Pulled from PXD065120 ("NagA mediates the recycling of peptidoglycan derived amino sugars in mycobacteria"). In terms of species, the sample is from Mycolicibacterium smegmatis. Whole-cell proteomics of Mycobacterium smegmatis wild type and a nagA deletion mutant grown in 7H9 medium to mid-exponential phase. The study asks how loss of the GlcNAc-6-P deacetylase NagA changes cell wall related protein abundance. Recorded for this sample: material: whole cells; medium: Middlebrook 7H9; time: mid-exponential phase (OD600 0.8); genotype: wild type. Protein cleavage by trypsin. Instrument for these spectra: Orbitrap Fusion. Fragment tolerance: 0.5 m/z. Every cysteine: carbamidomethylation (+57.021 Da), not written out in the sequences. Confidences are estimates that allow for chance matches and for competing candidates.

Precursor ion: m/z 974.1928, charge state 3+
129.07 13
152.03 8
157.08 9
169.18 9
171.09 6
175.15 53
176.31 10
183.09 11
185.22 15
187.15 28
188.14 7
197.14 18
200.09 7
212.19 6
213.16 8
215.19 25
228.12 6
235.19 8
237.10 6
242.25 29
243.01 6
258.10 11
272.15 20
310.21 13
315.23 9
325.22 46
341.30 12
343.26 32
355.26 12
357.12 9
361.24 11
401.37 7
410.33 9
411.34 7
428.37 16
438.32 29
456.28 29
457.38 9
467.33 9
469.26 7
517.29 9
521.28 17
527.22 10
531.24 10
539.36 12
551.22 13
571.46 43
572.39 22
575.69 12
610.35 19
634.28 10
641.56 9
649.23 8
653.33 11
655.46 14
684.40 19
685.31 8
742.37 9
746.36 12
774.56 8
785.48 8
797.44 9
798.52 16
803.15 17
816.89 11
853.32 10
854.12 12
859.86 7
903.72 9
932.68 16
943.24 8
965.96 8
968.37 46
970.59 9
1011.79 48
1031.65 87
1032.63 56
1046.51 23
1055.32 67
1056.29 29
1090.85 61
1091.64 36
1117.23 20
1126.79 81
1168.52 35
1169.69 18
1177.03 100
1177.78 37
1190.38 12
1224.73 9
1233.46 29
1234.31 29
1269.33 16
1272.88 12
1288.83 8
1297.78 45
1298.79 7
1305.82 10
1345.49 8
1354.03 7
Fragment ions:
y1+	175.15
a2+	187.15
b2-H2O+	197.14
b2+	215.19
y2-H2O+	272.15
b3-H2O+	310.21
y3+	361.24
a5+	428.37
b5-H2O+	438.32
b5+	456.28
b5+ M+1	457.38
y5+	571.46
y6+	684.40
y6+ M+1	685.31
y7+	797.44
y14++	803.15
y17++	932.68
y19++	1011.79
y9+	1031.65
y9+ M+1	1032.63
y20++	1055.32
y21++	1090.85
y10+	1168.52
y10+ M+1	1169.69
y23++	1177.03
y24++	1233.46
y11+	1305.82
y27++	1354.03
Shortlist:
1) LTIGALTAASSAGTTLGEHHPHLLPLADR (high, 99%)
Modifications: none
Formula: C128H210N38O40
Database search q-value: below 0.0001
Taxon: Mycolicibacterium smegmatis